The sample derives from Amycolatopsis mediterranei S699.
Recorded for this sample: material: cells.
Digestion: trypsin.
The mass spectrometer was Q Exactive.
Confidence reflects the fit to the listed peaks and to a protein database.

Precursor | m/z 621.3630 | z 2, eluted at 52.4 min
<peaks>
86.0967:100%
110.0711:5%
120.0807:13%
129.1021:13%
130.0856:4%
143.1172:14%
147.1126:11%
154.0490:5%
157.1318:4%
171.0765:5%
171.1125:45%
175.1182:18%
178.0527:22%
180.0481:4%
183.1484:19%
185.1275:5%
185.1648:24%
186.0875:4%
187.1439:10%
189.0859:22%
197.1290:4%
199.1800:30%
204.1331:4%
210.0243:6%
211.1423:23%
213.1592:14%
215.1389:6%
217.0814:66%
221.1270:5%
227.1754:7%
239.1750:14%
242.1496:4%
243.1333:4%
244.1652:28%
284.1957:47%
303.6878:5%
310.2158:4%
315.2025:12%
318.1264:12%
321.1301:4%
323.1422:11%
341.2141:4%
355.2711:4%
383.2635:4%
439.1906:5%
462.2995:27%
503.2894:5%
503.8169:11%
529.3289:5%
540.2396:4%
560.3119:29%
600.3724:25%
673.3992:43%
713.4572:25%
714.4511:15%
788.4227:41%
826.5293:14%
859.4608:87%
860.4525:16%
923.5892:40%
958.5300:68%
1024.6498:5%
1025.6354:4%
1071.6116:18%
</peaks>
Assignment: VAIVADLGSLQR
Match probability: 99%
Formula: C54H96N16O17; Error: -2.0 ppm; Bond coverage: 8 of 11; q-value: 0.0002; Species: Amycolatopsis mediterranei; Observed mass: 1240.711 Da
Ions assigned: y1 = 175.1182, y4 = 503.2894, y5 = 560.3119, y6 = 673.3992, y7 = 788.4227, y8 = 859.4608, y9 = 958.5300, y10 = 1071.6116, b2 = 171.1125, b3 = 284.1957, b4 = 383.2635, a2 = 143.1172, a4 = 355.2711, internal-AI-CO = 157.1318, internal-AI = 185.1275, internal-IV-CO = 185.1648, internal-IV = 213.1592, internal-LQ = 242.1496, L/I immonium = 86.0967